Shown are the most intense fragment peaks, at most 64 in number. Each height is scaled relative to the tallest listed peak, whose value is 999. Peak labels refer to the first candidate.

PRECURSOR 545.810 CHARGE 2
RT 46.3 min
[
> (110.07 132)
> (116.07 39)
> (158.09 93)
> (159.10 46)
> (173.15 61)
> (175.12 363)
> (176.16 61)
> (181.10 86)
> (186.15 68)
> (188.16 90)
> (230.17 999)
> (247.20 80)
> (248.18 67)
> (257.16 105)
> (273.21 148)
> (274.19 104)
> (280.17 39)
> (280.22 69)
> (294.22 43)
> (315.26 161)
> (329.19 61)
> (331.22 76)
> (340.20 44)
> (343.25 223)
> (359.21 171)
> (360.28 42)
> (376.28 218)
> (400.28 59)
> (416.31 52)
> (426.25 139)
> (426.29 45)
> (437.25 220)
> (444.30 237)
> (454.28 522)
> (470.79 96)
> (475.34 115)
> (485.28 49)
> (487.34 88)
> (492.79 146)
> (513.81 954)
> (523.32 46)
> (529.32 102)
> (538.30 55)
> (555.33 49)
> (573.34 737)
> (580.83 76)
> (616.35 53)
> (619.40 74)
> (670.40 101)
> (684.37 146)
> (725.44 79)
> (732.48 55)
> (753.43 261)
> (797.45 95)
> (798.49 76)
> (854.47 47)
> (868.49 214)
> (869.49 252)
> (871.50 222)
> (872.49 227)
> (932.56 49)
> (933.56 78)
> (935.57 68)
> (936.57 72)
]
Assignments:
175.12,y1
274.19,y2
343.25,b1
444.30,b2
573.34,b3
670.40,b4
158.09,y1-NH3
257.16,y2-NH3
454.28,y4-CH4SO
684.37,y6-CH4SO
426.29,b2-H2O
555.33,b3-H2O
753.43,b5-CH4SO
315.26,a1
416.31,a2
513.81,p-CH4SO²⁺
230.17,cleaved tag
Peptide: [TMT6plex]-LTEPM[Oxidation]VR, secure, 99%
Modified residues: a TMT 6/10/11-plex tag on the N-terminus and oxidation on M5 | Chemical formula: C44[13C]4H84N11[15N]O14S | Calculated monoisotopic mass: 1089.6055 Da | Intensity explained: 53% | Protein match: NADH-ubiquinone oxidoreductase 75 kDa subunit, mitochondrial (Ndufs1, Q91VD9) | Protein's organism: Mus musculus | Measured neutral mass: 1089.605 Da | Order not shown by the fragments: none

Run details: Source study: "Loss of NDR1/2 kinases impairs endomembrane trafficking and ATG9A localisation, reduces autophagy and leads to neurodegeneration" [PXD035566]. Taxon: Mus musculus. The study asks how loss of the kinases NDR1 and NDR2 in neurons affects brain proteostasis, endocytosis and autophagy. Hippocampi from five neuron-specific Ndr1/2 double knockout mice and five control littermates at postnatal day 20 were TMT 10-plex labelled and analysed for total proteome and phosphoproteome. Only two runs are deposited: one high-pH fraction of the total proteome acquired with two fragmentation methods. Sample conditions: strain: C57BL/6J background; material: hippocampus; time: postnatal day 20; extract: total proteome (phospho-enrichment flow-through), high-pH reversed-phase fraction; tmt mix: 5 control and 5 Ndr1/2 double knockout hippocampi; fraction: high-pH fraction 4. Proteolysis: trypsin. Recorded with HCD fragmentation (instrument: Orbitrap Eclipse).